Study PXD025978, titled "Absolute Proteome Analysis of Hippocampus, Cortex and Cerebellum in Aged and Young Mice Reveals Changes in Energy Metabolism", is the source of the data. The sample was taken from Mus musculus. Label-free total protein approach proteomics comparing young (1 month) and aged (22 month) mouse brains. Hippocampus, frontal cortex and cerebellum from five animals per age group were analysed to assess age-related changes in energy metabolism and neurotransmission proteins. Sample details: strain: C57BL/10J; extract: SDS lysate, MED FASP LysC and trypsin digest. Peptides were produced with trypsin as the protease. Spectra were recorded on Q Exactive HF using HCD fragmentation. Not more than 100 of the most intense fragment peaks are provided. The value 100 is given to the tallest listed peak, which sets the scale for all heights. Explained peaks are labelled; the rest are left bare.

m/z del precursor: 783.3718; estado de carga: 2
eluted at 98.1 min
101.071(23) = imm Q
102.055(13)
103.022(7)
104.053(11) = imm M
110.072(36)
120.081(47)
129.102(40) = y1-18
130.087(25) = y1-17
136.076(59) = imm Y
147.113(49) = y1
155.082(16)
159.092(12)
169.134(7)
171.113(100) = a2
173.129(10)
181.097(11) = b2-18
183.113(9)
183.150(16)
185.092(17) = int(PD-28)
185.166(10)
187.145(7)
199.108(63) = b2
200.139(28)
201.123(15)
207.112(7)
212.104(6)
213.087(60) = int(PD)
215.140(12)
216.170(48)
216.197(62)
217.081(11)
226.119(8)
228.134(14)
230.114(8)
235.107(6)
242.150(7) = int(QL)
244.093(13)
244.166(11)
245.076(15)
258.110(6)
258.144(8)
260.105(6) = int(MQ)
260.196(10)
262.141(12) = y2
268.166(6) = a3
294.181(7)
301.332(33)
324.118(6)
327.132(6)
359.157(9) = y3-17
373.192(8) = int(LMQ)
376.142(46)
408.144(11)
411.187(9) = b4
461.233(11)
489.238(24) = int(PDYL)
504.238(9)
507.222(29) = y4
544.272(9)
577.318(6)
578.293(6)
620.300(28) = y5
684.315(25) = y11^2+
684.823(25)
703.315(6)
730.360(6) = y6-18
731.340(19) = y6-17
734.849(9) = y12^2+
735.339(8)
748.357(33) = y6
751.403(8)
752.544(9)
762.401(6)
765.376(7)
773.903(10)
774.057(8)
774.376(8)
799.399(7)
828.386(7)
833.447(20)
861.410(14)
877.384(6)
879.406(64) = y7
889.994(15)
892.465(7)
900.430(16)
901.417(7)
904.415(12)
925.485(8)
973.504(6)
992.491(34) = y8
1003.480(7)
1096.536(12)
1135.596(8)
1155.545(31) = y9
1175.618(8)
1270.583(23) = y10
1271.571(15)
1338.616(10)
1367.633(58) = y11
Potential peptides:
* PTPDYLMQLMNDK (secure, 99%)
Modified residues: none
Calculated mass: 1564.7266 Da
Precursor error: +1.6 ppm
Explained intensity: 50%
Backbone bonds with an ion: 11 of 12
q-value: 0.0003
From protein: KH domain-containing RNA-binding protein QKI (Qki, Q9QYS9)
Residues: 13-25
Organism: Mus musculus
Observed mass: 1564.729 Da
Order not fixed by the main ion series: M10-N11